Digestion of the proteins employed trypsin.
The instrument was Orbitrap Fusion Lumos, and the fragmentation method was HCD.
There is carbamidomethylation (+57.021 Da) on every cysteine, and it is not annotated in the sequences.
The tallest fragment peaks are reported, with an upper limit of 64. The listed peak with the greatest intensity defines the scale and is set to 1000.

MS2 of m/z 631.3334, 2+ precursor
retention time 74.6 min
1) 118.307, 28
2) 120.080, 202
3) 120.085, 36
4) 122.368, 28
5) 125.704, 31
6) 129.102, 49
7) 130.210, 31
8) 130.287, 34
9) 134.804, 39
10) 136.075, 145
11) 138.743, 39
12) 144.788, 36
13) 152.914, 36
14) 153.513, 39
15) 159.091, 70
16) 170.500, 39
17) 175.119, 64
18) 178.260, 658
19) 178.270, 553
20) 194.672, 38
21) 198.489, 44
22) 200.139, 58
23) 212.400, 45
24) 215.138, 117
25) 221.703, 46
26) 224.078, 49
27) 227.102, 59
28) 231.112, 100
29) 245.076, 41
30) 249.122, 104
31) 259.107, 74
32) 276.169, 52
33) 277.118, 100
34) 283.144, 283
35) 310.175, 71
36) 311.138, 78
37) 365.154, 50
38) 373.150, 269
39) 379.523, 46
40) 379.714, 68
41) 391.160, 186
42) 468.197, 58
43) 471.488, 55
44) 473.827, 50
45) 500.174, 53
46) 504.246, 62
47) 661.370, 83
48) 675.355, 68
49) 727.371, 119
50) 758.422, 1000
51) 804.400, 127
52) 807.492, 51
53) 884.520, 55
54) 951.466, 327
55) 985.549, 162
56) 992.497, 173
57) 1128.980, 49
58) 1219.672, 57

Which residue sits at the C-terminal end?
It is arginine (R).

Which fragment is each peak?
{"175.119": "y1 +R", "661.370": "y5", "758.422": "y6 +P", "379.714": "y6^2", "985.549": "y8 +NI", "277.118": "b2 +EF", "391.160": "b3 +N", "504.246": "b4 +I", "259.107": "b2-H2O", "373.150": "b3-H2O", "249.122": "a2", "120.080": "Imm-F"}

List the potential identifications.
EFNIPLEMLR - 99%

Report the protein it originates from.
Phosphatidylinositol 4-kinase alpha (PI4KA, A0A096NS81, Papio anubis), residues 342 to 351.

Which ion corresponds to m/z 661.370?
What appears at m/z 661.370 is y5, namely the last 5 residues (LEMLR), charge 1+.